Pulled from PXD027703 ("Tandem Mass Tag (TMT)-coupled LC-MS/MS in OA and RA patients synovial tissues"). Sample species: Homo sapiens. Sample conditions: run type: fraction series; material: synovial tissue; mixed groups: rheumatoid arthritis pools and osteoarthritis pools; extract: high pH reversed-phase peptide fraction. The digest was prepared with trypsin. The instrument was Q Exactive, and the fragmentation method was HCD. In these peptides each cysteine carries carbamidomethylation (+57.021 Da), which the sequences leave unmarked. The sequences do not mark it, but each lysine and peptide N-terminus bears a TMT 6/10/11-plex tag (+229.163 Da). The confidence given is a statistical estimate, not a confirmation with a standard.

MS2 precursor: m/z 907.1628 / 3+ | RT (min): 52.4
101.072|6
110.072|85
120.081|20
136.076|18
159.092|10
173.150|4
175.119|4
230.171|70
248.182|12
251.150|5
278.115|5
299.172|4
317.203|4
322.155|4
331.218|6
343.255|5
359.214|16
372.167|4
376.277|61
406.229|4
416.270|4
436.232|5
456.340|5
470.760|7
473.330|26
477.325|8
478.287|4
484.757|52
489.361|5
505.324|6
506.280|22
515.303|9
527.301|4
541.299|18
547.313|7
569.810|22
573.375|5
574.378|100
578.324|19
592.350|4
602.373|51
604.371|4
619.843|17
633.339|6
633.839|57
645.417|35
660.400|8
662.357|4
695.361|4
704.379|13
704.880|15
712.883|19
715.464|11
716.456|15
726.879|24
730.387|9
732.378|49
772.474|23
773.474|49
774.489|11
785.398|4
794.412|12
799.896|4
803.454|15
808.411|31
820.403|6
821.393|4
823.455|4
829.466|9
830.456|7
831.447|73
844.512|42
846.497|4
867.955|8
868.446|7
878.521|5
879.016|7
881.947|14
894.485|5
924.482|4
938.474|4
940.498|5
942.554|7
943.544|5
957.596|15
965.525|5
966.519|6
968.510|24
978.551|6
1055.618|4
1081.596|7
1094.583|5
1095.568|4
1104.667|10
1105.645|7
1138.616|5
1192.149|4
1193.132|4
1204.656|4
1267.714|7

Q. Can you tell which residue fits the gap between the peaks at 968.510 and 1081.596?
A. The gap amounts to 113.086; the matching residue is leucine or isoleucine (L/I) at residue mass 113.084.

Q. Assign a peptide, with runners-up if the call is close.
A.
1. EFPEVHLGQWYFIAGAAPTK [99%]

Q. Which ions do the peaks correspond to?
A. 376.277 (y1), 477.325 (y2), 574.378 (y3), 645.417 (y4), 716.456 (y5), 773.474 (y6), 844.512 (y7), 957.596 (y8), 1104.667 (y9), 359.214 (b1), 506.280 (b2), 732.378 (b4), 831.447 (b5), 968.510 (b6), 484.757 (b6 2+), 1081.596 (b7), 541.299 (b7 2+), 1138.616 (b8), 569.810 (b8 2+), 633.839 (b9 2+), 726.879 (b10 2+), 808.411 (b11 2+), 881.947 (b12 2+), 799.896 (b11-NH3 2+), 331.218 (a1), 478.287 (a2), 704.379 (a4), 803.454 (a5), 251.150 (int HL), 299.172 (int LGQ), 372.167 (int GQW), 436.232 (int HLGQ), 633.339 (int PEVHLG), 101.072 (immonium Q), 110.072 (immonium H), 120.081 (immonium F), 136.076 (immonium Y), 159.092 (immonium W), 230.171 (tag ion)

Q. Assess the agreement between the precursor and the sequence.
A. Calculated m/z 907.1598 implies an error of +3.3 ppm.

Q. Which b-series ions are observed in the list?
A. b1, b2, b4, b5, b6, b7, b8, b9, b10, b11 and b12.

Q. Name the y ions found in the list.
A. y1, y2, y3, y4, y5, y6, y7, y8 and y9.

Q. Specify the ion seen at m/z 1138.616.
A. m/z 1138.616 = b8; the first 8 residues (EFPEVHLG), charge 1+.